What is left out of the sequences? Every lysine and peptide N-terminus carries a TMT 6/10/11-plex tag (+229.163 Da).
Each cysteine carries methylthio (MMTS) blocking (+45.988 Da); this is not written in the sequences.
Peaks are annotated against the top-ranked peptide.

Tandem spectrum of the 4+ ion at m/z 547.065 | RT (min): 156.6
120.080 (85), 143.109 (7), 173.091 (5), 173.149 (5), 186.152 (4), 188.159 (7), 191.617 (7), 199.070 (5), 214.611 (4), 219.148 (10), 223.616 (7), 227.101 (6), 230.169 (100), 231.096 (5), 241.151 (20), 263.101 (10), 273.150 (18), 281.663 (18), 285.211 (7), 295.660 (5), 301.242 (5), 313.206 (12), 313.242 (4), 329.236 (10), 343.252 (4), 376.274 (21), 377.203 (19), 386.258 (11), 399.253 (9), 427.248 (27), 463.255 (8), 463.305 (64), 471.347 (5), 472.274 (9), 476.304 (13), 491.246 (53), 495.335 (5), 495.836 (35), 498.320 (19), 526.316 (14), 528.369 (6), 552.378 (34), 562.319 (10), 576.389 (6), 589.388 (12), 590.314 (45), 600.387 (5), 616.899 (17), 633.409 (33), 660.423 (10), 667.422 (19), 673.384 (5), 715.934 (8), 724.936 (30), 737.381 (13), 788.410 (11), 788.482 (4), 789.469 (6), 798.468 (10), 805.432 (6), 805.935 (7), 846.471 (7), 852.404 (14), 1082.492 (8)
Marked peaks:
376.274  y1+
463.305  y2+
576.389  y3+
633.409  y4+
495.836  y5++
552.378  y6++
616.899  y7++
667.422  y8++
724.936  y9++
798.468  y10++
377.203  b1+
491.246  b2+
590.314  b3+
737.381  b4+
852.404  b5+
1082.492  b7+
805.432  b10++
715.934  y9-H2O++
789.469  y10-H2O++
427.248  b2-CH4SO+
526.316  b3-CH4SO+
673.384  b4-CH4SO+
788.410  b5-CH4SO+
463.255  a2+
562.319  a3+
231.096  internal-TE
263.101  internal-FD
471.347  internal-LK
528.369  internal-LKG
600.387  internal-ELK
120.080  imm. F
230.169  cleaved tag
805.935  b10++ isotope
Candidates:
  M(ox)NVFDTELKGLSK	confident, 99%
PTMs: oxidation on M1
Precursor neutral mass: 2184.231 Da
Stretches of unproven order: none

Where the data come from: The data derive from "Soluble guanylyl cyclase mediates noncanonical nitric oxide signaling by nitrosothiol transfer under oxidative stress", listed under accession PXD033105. Organisms in this study: Mus musculus and Rattus norvegicus. Protease used: trypsin. Note that the instrument was Q Exactive HF.